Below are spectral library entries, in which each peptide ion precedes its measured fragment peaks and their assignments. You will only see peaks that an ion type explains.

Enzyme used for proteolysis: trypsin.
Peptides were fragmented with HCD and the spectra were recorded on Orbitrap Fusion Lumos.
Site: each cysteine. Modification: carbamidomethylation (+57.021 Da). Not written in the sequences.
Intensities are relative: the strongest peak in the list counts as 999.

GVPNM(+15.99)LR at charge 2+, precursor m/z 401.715
129.102 (int. 536) a2+
158.092 (int. 209) y1-NH3+
175.118 (int. 999) y1+
254.149 (int. 294) b3+
271.175 (int. 89) y2-NH3+
323.670 (int. 87) y5++
351.166 (int. 106) b4-NH3+
368.191 (int. 76) b4+
369.715 (int. 95) precursor-CH4SO++
549.281 (int. 92) y4+
582.335 (int. 93) y5-CH4SO+
646.334 (int. 105) y5+
Probability: 0.95

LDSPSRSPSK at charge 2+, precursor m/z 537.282
129.102 (int. 41) y1-H2O+
147.112 (int. 29) y1+
211.107 (int. 133) b2-H2O+
229.118 (int. 89) b2+
288.154 (int. 39) a3+
298.139 (int. 198) b3-H2O+
370.705 (int. 101) y7-H2O++
379.711 (int. 298) y7++
423.227 (int. 42) y8++
528.278 (int. 28) precursor-H2O++
661.361 (int. 245) y6+
741.391 (int. 31) y7-NH3+
758.414 (int. 999) y7+
845.447 (int. 70) y8+
Probability: 0.99

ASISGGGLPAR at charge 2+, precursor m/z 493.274
131.081 (int. 31) a2+
159.076 (int. 58) b2+
173.128 (int. 103) int SI-CO
175.119 (int. 64) y1+
183.112 (int. 20) int SI-H2O
201.123 (int. 93) int SI
246.155 (int. 20) y2+
254.149 (int. 133) b3-H2O+
326.182 (int. 87) y3-NH3+
341.181 (int. 29) b4-H2O+
343.208 (int. 128) y3+
359.191 (int. 47) b4+
414.236 (int. 26) y9++
513.312 (int. 59) y5+
570.335 (int. 160) y6+
627.356 (int. 532) y7+
696.375 (int. 42) y8-H2O+
714.387 (int. 999) y8+
827.471 (int. 87) y9+
Probability: 0.99

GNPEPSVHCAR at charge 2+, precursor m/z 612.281
112.087 (int. 34) immonium R-NH3
172.071 (int. 52) b2+
175.118 (int. 34) y1+
199.107 (int. 144) int PE-CO
227.102 (int. 288) int PE
241.128 (int. 26) a3+
370.168 (int. 34) a4+
381.139 (int. 76) b4-NH3+
398.165 (int. 40) b4+
406.187 (int. 34) y3+
413.702 (int. 395) y7++
469.218 (int. 99) y8-H2O++
526.750 (int. 312) y9++
543.243 (int. 65) y4+
603.769 (int. 32) precursor-NH3++
604.273 (int. 39) precursor-NH3++ 13C
729.343 (int. 41) y6+
826.397 (int. 999) y7+
955.439 (int. 48) y8+
1052.492 (int. 99) y9+
Probability: 0.99

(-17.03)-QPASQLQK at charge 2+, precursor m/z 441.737
101.071 (int. 205) immonium Q
129.102 (int. 718) y1-H2O+
130.086 (int. 470) y1-NH3+
131.081 (int. 292) int AS-CO
141.065 (int. 105) int AS-H2O
147.112 (int. 946) y1+
159.076 (int. 119) int AS
181.097 (int. 662) a2+
198.086 (int. 80) int SQ-H2O
209.092 (int. 999) b2+
216.097 (int. 241) int SQ
242.150 (int. 82) int QL
252.133 (int. 287) a3+
257.160 (int. 230) y2-H2O+
258.144 (int. 641) y2-NH3+
275.171 (int. 511) y2+
287.134 (int. 136) int ASQ
329.183 (int. 113) y6-NH3++
349.151 (int. 93) b4-H2O+
367.160 (int. 171) b4+
377.217 (int. 143) y7-H2O++
388.255 (int. 380) y3+
477.208 (int. 222) b5-H2O+
495.219 (int. 171) b5+
499.286 (int. 262) y4-NH3+
516.313 (int. 317) y4+
586.314 (int. 104) y5-NH3+
603.345 (int. 776) y5+
608.305 (int. 149) b6+
657.358 (int. 155) y6-NH3+
674.382 (int. 609) y6+
Probability: 0.99